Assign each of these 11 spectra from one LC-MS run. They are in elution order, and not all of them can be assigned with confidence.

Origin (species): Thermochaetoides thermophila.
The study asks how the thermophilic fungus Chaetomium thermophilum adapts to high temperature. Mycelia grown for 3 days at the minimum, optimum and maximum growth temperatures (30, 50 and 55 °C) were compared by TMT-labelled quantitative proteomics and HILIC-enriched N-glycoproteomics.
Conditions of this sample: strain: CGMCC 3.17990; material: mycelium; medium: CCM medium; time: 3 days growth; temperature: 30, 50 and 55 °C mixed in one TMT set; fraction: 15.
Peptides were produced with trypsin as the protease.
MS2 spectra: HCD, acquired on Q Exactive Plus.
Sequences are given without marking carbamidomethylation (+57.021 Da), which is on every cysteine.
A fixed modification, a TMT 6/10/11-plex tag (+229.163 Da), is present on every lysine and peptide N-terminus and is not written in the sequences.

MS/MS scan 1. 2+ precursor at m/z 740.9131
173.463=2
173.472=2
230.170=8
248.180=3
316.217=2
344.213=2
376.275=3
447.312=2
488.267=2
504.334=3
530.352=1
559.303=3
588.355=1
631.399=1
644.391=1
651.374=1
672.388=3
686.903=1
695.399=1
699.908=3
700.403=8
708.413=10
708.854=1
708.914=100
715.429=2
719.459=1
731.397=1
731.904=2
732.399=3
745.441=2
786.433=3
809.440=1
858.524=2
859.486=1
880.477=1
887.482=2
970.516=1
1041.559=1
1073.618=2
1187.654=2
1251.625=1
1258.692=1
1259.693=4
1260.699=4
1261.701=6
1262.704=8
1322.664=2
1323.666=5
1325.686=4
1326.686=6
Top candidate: NGSALNTM[Oxidation]AK
Confidence: 90%
Peaks accounted for: parent-CH4SO^2 = 708.914, intact tag = 230.170, y1 = 376.275, parent-NH3^2 = 732.399, b5 = 672.388, b4 = 559.303, b6 = 786.433, b1 = 344.213, y5-CH4SO = 745.441, parent-H2O^2 = 731.904, y9-CH4SO = 1073.618, b7 = 887.482, a1 = 316.217, b3 = 488.267, y6-CH4SO = 858.524, y2 = 447.312, y5 = 809.440, y4-CH4SO = 631.399, a5 = 644.391, b9-CH4SO = 1041.559, y3-CH4SO = 530.352, a7 = 859.486, b8-CH4SO = 970.516, y4 = 695.399

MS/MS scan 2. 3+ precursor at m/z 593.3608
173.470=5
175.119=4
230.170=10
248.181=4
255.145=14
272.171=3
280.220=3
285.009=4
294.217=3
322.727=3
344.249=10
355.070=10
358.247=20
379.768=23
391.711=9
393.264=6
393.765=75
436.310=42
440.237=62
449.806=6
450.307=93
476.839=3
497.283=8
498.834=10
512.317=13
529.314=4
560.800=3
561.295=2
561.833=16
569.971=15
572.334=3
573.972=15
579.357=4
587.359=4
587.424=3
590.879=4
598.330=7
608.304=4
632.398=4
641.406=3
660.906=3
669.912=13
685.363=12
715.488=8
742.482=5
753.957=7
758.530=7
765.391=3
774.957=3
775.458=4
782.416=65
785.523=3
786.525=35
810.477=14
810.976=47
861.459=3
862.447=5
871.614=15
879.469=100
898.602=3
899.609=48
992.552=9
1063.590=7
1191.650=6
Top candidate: KGAALPPSTGPAPR
Confidence: 99%
Peaks accounted for: y9 = 879.469, b5^2 = 450.307, b4^2 = 393.765, y8 = 782.416, y9^2 = 440.237, b5 = 899.609, b4 = 786.525, b3^2 = 358.247, a5 = 871.614, y2-NH3 = 255.145, b10^2 = 669.912, y7 = 685.363, intact tag = 230.170, b6^2 = 498.834, y10 = 992.552, y8^2 = 391.711, y5 = 497.283, b3 = 715.488, y6 = 598.330, y11 = 1063.590, a4 = 758.530, b12^2 = 753.957, y13 = 1191.650, y9-NH3 = 862.447, y1 = 175.119, b8^2 = 590.879, parent-H2O^3 = 587.359, b9-H2O^2 = 632.398, b10-H2O^2 = 660.906, b1^2 = 294.217, b2^2 = 322.727, b1 = 587.424, y8-NH3 = 765.391, y2 = 272.171, b9^2 = 641.406, y9-H2O = 861.459

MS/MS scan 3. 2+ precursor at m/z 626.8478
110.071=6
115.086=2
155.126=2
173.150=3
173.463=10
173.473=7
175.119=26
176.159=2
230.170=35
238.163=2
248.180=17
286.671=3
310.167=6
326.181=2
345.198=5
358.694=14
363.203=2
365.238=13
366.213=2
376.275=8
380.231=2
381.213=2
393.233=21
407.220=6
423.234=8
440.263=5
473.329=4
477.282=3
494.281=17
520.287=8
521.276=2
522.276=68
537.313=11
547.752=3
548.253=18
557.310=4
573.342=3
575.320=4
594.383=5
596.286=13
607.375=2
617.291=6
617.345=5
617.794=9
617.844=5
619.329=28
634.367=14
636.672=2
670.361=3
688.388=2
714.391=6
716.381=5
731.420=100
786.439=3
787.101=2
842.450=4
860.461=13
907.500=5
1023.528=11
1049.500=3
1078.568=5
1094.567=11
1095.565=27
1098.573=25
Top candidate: YEPPPPPAR
Confidence: 99%
Peaks accounted for: y7 = 731.420, b2 = 522.276, intact tag = 230.170, b3 = 619.329, y1 = 175.119, b1 = 393.233, a2 = 494.281, y6 = 634.367, a1 = 365.238, y8 = 860.461, y5 = 537.313, y4-NH3 = 423.234, y5-NH3 = 520.287, y7-NH3 = 714.391, parent-H2O^2 = 617.844, y4 = 440.263, y6-NH3 = 617.345, b8 = 1078.568, b4 = 716.381, y8-H2O = 842.450, PPPPPA internal = 557.310, a4 = 688.388, y7^2 = 366.213, PPPA internal = 363.203, y3-NH3 = 326.181

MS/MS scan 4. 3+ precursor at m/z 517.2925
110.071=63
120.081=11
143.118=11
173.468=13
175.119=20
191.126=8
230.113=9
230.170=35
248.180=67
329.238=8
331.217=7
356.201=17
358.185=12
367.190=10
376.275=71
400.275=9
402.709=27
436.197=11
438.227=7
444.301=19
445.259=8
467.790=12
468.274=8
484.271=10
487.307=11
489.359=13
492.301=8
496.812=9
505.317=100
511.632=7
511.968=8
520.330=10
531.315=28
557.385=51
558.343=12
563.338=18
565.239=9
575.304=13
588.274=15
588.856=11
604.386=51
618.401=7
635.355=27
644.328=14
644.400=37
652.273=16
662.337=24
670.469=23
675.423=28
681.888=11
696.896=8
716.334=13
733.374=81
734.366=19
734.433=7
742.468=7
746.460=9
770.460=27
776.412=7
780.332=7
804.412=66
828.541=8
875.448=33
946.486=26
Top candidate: VMDSAAAAVEK
Confidence: 99%
Peaks accounted for: y2 = 505.317, b5 = 733.374, y1 = 376.275, b6 = 804.412, y3 = 604.386, intact tag = 230.170, b7 = 875.448, y4 = 675.423, b8 = 946.486, b4 = 662.337, b4-H2O = 644.328, b3 = 575.304, y2-H2O = 487.307, SAA internal = 230.113, y5 = 746.460, b1 = 329.238, a6 = 776.412

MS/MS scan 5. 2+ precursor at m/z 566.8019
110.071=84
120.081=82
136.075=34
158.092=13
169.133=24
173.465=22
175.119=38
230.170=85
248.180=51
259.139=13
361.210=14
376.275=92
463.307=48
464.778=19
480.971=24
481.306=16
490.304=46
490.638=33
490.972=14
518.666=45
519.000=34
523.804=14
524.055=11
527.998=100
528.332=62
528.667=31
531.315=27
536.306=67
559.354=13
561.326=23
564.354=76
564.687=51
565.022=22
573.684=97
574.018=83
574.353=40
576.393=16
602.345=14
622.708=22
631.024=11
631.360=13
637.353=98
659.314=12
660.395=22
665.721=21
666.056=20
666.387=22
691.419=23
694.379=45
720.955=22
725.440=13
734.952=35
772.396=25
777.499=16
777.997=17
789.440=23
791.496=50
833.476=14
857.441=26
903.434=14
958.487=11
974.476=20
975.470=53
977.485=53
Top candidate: MLGYYTR
Confidence: 90%
Peaks accounted for: intact tag = 230.170, b4 = 694.379, y1 = 175.119, imm(Y) = 136.075, b3 = 531.315, b5 = 857.441, y6 = 772.396, a4 = 666.387, b1 = 361.210, y2-NH3 = 259.139, y1-NH3 = 158.092, y5 = 659.314, b6 = 958.487

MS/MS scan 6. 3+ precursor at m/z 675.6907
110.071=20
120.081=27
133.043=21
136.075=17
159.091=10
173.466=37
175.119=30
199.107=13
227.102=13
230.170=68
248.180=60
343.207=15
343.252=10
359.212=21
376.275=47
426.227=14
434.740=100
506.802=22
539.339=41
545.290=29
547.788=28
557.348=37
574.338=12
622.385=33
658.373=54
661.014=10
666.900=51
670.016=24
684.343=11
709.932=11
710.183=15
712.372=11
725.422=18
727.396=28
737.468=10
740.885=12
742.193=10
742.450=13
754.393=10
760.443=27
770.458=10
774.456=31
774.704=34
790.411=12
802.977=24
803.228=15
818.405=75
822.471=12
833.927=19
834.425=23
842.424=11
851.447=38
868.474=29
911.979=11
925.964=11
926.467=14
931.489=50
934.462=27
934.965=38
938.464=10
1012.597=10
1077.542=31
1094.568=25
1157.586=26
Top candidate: EWLCLPEPNTGRPAR
Confidence: 99%
Peaks accounted for: y8^2 = 434.740, b4 = 818.405, intact tag = 230.170, b3 = 658.373, b5 = 931.489, y8-NH3 = 851.447, y10-NH3 = 1077.542, y1 = 175.119, b2 = 545.290, y8 = 868.474, y10^2 = 547.788, b7 = 1157.586, y10 = 1094.568, parent-NH3^3 = 670.016, y14^2 13C = 834.425, imm(C(cam)) = 133.043, b1 = 359.212, y14^2 = 833.927, y3 = 343.207, b14^2 13C = 926.467, y8-NH3^2 = 426.227, PE internal = 227.102, PE-CO internal = 199.107, a4 = 790.411, y13^2 = 740.885, b14^2 = 925.964, y12^2 = 684.343, y7-NH3 = 754.393, imm(W) = 159.091

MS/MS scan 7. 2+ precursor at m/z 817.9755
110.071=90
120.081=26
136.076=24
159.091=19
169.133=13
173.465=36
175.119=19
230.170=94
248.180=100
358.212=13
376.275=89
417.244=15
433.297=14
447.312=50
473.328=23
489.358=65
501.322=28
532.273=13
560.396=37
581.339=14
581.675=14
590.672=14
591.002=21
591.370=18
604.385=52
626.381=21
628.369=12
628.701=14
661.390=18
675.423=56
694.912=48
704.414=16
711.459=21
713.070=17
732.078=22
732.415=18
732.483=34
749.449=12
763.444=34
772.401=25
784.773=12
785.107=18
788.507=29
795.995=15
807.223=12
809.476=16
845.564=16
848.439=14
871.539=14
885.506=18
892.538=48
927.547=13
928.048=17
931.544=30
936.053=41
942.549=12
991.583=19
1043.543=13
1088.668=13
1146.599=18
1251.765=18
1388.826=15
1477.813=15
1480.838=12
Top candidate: NLTSAMIADLK
Confidence: 90%
Peaks accounted for: intact tag = 230.170, y1 = 376.275, y2 = 489.358, y4 = 675.423, y3 = 604.385, y5 = 788.507, b9 = 1146.599

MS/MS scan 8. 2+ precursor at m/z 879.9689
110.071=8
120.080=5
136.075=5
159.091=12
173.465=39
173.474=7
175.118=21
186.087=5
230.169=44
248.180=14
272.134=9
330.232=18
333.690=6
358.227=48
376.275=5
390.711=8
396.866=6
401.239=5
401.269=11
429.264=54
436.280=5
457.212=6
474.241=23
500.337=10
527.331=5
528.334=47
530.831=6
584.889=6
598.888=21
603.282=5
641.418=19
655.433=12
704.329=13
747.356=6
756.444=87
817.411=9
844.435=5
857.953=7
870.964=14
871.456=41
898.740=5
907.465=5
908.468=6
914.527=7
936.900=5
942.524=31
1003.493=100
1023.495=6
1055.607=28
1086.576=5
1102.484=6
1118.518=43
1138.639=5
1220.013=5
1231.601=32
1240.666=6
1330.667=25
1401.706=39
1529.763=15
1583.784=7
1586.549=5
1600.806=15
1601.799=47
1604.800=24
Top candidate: QAVIDWITENANR
Confidence: 99%
Peaks accounted for: y8 = 1003.493, b5 = 756.444, b2 = 429.264, b1 = 358.227, b3 = 528.334, intact tag = 230.169, y9 = 1118.518, parent-NH3^2 = 871.456, y12 = 1401.706, y10 = 1231.601, b6 = 942.524, b7 = 1055.607, y11 = 1330.667, y4 = 474.241, y1 = 175.118, b4 = 641.418, a1 = 330.232, parent-H2O^2 = 870.964, y6 = 704.329, imm(W) = 159.091, a2 = 401.269, a3 = 500.337, y7 = 817.411, y2-NH3 = 272.134, a6 = 914.527, y4-NH3 = 457.212, NA internal = 186.087, y5 = 603.282, b8-H2O = 1138.639

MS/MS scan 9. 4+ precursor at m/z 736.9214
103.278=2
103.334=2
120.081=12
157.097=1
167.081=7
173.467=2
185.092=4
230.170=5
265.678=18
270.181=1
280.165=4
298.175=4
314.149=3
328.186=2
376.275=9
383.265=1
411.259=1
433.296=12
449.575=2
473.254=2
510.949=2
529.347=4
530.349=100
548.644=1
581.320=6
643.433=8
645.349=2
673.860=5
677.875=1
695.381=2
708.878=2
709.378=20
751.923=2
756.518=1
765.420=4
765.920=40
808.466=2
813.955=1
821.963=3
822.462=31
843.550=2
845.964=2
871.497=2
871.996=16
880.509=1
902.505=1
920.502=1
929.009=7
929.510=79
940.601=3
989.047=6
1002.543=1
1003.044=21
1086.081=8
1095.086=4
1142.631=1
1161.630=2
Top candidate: GICKEDQGALLVDFPSLIPGK
Confidence: 99%
Peaks accounted for: y3 = 530.349, b13^2 = 929.510, b10^2 = 765.920, b11^2 = 822.462, b14^2 = 1003.044, b9^2 = 709.378, y3^2 = 265.678, b12^2 = 871.996, imm(F) = 120.081, y2 = 433.296, y1 = 376.275, b16-H2O^2 = 1086.081, y4 = 643.433, PS-H2O internal = 167.081, b6^2 = 581.320, intact tag = 230.170, b8^2 = 673.860, PSL internal = 298.175, PSL-H2O internal = 280.165, b16^2 = 1095.086, PS internal = 185.092, y7 = 940.601, b7^2 = 645.349, b6 = 1161.630, LVD internal = 328.186, y6 = 843.550, PS-CO internal = 157.097, PSLI internal = 411.259, b17-H2O^2 = 1142.631, y5 = 756.518, b13-H2O^2 = 920.502, b11-NH3^2 = 813.955

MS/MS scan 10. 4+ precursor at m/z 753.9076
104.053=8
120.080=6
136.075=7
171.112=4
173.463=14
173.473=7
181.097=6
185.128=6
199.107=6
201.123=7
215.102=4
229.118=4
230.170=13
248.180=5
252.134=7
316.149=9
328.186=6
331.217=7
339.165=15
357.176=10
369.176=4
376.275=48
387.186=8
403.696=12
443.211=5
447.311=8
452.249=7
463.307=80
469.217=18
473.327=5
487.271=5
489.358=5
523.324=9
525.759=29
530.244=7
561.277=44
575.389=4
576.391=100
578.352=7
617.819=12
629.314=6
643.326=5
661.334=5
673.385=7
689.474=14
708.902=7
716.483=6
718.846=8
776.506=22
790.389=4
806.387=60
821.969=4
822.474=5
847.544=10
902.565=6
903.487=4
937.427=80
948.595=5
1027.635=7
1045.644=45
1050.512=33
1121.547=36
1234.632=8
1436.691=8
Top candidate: VTDNM[Oxidation]IYTSAAALAGTLNADEIRK
Confidence: 60%
Peaks accounted for: b5 = 806.387, y1 = 376.275, intact tag = 230.170, y21^2 = 1234.632, imm(M) = 104.053, imm(Y) = 136.075, y11^2 = 708.902, y10^2 = 673.385

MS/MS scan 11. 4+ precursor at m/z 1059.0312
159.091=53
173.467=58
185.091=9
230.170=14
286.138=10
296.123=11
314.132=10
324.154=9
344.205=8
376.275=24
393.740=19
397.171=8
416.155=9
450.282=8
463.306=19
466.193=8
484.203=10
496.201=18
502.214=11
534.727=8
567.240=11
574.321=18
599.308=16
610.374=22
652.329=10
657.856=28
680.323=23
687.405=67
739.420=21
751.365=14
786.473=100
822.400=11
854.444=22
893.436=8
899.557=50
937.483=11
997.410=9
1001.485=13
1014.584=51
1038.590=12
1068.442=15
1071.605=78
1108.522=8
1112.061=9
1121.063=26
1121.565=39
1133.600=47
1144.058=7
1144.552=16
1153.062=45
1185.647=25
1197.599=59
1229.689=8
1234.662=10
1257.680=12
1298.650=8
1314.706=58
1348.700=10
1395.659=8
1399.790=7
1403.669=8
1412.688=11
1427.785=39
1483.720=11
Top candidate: ACLIVIDGWGIPSETSPPEGDAIAAANTPVM[Oxidation]DEFSK
Confidence: 99%
Peaks accounted for: b5 = 786.473, b8 = 1071.605, b4 = 687.405, y8 = 1197.599, b10 = 1314.706, imm(W) = 159.091, b7 = 1014.584, b6 = 899.557, y8-CH4SO = 1133.600, y20^2 = 1153.062, y20-CH4SO^2 13C = 1121.565, b11 = 1427.785, y20-CH4SO^2 = 1121.063, y1 = 376.275, y5 = 854.444, y3 = 610.374, y4 = 739.420, y2 = 463.306, b3 = 574.321, PPEGD internal = 496.201, y8^2 = 599.308, y20-NH3^2 = 1144.552, intact tag = 230.170, y6 = 1001.485, b9 = 1257.680, PPEGDA internal = 567.240, PSETS internal = 502.214, y6-CH4SO = 937.483, PSE-H2O internal = 296.123, y10 = 1412.688, y11 = 1483.720, PSE internal = 314.132, y10-CH4SO = 1348.700, IDG internal = 286.138, PS internal = 185.091, DGWG internal = 416.155, PPE internal = 324.154, y25^2 = 1403.669, y9 = 1298.650, y10-NH3 = 1395.659, a9 = 1229.689, y20-H2O^2 = 1144.058, a11 = 1399.790